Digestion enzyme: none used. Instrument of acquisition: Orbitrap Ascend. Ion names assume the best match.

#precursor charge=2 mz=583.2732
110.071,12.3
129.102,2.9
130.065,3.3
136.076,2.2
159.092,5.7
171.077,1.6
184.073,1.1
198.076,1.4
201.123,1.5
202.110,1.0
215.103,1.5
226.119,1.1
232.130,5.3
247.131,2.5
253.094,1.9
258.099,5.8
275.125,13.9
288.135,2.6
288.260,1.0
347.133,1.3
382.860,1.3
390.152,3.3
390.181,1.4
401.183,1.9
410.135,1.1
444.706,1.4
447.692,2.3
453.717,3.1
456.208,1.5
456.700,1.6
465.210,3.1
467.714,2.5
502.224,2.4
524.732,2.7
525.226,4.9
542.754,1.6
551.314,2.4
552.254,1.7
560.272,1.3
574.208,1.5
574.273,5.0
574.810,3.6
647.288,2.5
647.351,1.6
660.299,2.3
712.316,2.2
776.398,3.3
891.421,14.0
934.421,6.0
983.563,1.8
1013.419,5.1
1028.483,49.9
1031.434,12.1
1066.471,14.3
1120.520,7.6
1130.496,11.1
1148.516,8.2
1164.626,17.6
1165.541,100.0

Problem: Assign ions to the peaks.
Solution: 232.130 -> y2, 647.351 -> y5, 776.398 -> y6, 891.421 -> y7, 1028.483 -> y8, 275.125 -> b2, 390.152 -> b3, 647.288 -> b5, 934.421 -> b7, 467.714 -> b7(2+), 524.732 -> b8(2+), 215.103 -> y2-NH3, 401.183 -> y3-NH3, 502.224 -> y4-NH3, 1031.434 -> b8-NH3, 247.131 -> a2, 574.273 -> prec-H2O(2+), 1165.541 -> prec, 110.071 -> imm. H, 159.092 -> imm. W

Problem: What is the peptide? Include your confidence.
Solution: HHDEKTWNV
Confidence: 99%

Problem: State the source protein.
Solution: Phosphatidylinositol 3-kinase regulatory subunit alpha (PIK3R1, P27986), residues 618 to 626.